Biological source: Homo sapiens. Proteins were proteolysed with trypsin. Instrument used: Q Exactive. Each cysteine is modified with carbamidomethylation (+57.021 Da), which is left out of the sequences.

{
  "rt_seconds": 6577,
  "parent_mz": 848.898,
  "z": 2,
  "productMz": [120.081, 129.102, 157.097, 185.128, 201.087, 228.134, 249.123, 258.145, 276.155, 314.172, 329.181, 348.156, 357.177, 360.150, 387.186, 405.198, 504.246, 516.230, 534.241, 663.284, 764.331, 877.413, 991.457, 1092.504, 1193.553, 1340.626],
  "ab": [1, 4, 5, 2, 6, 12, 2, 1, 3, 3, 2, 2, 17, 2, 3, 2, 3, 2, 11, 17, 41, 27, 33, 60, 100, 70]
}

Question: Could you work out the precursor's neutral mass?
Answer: Take the m/z, subtract 1.00728, multiply what remains by 2, and you get 1695.781 Da.

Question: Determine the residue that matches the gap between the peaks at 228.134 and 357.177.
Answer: Between the peaks lies a gap of 129.043, matching glutamate (E), for which the residue mass is 129.043.

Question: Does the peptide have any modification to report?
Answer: Yes, the peptide carries carbamylation on the N-terminus.

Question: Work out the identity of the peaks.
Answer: 276.155 = y2 +EK; 405.198 = y3 +E; 534.241 = y4 +E; 663.284 = y5 +E; 764.331 = y6 +T; 877.413 = y7 +L; 991.457 = y8 +N; 1092.504 = y9 +T; 1193.553 = y10 +T; 1340.626 = y11 +F; 157.097 = b1 +[Carbamyl]-I; 228.134 = b2 +A; 357.177 = b3 +E; 504.246 = b4 +F; 258.145 = y2-18; 387.186 = y3-18; 516.230 = y4-18; 129.102 = a1; 329.181 = a3; 201.087 = int. AE; 249.123 = int. FT; 348.156 = int. AEF; 120.081 = F immonium

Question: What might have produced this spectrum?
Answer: [Carbamyl]-IAEFTTNLTEEEEK, 85%

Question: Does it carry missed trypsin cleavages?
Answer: No.

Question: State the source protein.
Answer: Myosin-9 (MYH9, P35579), residues 1001 to 1014.